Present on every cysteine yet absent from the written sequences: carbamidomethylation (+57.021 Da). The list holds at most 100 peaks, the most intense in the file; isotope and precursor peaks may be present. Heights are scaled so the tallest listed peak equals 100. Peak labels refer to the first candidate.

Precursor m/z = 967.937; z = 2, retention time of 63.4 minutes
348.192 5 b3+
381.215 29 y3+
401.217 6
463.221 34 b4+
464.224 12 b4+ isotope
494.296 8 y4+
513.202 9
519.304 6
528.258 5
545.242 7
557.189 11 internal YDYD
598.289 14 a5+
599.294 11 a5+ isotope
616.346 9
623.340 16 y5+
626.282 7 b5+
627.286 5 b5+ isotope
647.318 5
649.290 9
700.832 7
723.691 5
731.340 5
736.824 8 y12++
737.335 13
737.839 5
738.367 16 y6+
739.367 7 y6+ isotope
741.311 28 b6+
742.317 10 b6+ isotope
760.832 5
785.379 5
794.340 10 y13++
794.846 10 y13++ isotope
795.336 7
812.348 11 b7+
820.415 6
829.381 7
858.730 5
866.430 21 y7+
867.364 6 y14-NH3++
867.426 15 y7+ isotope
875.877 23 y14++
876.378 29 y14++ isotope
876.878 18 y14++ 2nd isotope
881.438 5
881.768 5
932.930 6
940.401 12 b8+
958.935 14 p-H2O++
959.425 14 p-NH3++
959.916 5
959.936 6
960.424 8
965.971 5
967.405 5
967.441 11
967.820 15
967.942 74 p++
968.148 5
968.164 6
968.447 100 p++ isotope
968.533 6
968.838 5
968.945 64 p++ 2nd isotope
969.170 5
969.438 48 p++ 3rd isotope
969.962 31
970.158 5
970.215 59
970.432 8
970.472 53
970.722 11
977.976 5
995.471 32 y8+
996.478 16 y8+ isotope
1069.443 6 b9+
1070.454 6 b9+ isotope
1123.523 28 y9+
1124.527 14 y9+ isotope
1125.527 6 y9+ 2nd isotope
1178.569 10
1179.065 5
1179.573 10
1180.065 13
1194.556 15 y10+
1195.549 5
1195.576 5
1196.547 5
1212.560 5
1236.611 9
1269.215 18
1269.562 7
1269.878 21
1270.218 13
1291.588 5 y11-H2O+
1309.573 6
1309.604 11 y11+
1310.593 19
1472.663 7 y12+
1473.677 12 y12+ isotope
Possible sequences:
1. ALYDYDAQEQDELSFK, 0.99
Modified residues: none
Molecular formula: C86H123N19O32
Observed mass: 1933.859 Da

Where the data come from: The sample originates from Adineta vaga. Sample details: material: whole animal soluble protein extract. Peptides were produced with trypsin as the protease. Spectra were acquired on timsTOF Pro.